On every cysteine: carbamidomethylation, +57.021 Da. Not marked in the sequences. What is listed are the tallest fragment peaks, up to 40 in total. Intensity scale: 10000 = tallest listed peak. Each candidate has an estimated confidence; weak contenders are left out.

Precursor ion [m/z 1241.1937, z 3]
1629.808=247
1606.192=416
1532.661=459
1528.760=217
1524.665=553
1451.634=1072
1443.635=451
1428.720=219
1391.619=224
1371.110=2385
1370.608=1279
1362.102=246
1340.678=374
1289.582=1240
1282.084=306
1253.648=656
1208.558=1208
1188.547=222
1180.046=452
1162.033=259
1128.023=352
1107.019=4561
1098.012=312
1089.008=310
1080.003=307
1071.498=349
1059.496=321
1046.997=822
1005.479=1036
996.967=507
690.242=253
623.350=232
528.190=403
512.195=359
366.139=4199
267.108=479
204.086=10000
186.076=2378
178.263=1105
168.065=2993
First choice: HENTTSSPIQYEFSLTR with an N-glycan of about 1712 Da, composition not settled [fairly confident, 90%]
Peak identities:
HexNAc 204.086
Y1++ 1107.019
HexHexNAc 366.139
HexNAc-2H2O 168.065
HexNAc-H2O 186.076
Y3++ 1289.582
Y2++ 1208.558
Y5++ 1451.634
Y0++ 1005.479
y10 1253.648
b2 267.108
Y1+Fuc++ 1180.046
Hex2HexNAc 528.190
y11 1340.678
HexHexNAcFuc 512.195
y14 1629.808
y5 623.350
y13 1528.760

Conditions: Experimental condition: organism: Papio (baboon). Enzyme used for proteolysis: trypsin. Spectra were recorded on Orbitrap Fusion Lumos using HCD fragmentation.